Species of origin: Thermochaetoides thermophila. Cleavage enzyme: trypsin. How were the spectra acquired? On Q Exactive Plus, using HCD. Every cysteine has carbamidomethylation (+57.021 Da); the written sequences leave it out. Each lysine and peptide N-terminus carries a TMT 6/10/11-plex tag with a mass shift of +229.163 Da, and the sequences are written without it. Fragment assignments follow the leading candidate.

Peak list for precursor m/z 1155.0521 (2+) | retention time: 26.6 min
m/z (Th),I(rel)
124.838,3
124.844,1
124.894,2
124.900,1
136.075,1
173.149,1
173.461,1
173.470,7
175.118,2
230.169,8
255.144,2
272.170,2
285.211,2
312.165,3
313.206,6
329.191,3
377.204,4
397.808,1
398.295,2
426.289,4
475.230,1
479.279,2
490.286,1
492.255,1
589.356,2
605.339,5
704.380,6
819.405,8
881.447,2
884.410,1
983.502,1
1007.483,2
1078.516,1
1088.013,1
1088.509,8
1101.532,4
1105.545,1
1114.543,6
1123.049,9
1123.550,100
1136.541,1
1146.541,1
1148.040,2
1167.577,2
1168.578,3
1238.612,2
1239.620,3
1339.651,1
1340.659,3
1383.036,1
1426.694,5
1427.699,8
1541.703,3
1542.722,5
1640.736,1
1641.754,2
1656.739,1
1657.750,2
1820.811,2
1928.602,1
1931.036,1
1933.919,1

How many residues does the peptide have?
18 residues.

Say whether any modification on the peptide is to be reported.
Yes, specifically oxidation on M1.

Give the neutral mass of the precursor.
The neutral mass is 2308.090 Da, from (m/z − 1.00728) × 2.

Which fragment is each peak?
175.118 -> y1 +R, 272.170 -> y2 +P, 329.191 -> y3 +G, 492.255 -> y4 +Y, 605.339 -> y5 +L, 881.447 -> y7 +FE, 1167.577 -> y10 +GQT, 1238.612 -> y11 +A, 1339.651 -> y12 +T, 1426.694 -> y13 +S, 1541.703 -> y14 +D, 1656.739 -> y15 +D, 377.204 -> b1 +M[Oxidation], 490.286 -> b2 +L, 255.144 -> y2-NH3, 312.165 -> y3-NH3, 475.230 -> y4-NH3, 426.289 -> b2-CH4SO, 589.356 -> b3-CH4SO, 704.380 -> b4-CH4SO, 819.405 -> b5-CH4SO, 1007.483 -> b7-CH4SO, 1078.516 -> b8-CH4SO, 1123.049 -> p-CH4SO^2, 1146.541 -> p-NH3^2, 136.075 -> Y immonium, 230.169 -> tag ion, 1427.699 -> y13 isotope, 1657.750 -> y15 isotope

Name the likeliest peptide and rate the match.
M[Oxidation]LYDDSTAGQTFELYGPR
Match confidence: very high, 99%

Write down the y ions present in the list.
y1, y2, y3, y4, y5, y7, y10, y11, y12, y13, y14 and y15.

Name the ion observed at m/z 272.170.
Ion: y2. m/z: 272.170. Corresponds to the last 2 residues (PR), charge 1+.

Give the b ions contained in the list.
b1 and b2.

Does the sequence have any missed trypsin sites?
None present.